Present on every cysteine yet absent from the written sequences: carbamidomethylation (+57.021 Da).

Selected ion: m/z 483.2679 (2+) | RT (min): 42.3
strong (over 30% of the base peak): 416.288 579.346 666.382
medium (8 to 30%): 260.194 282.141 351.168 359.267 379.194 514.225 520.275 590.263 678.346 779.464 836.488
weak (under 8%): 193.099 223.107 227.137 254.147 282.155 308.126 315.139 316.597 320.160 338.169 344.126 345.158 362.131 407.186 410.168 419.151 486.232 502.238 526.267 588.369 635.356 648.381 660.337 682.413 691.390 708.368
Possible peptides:
1) EGISYGVIK (prob. 0.99)
Modifications: none
Elemental formula: C44H72N10O14
Intensity explained: 60%
Order taken from the database: I8-K9
Labelled peaks: {"260.19": "y2", "359.27": "y3", "416.29": "y4", "579.35": "y5", "666.38": "y6", "779.46": "y7", "836.49": "y8", "648.38": "y6-18", "282.14": "b3-18", "308.13": "SYG internal", "320.16": "YGV internal"}

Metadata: The sample was obtained from Flavobacterium johnsoniae. Sample conditions: medium: CYE medium. The peptides result from digestion with trypsin. Spectra were acquired on timsTOF Pro.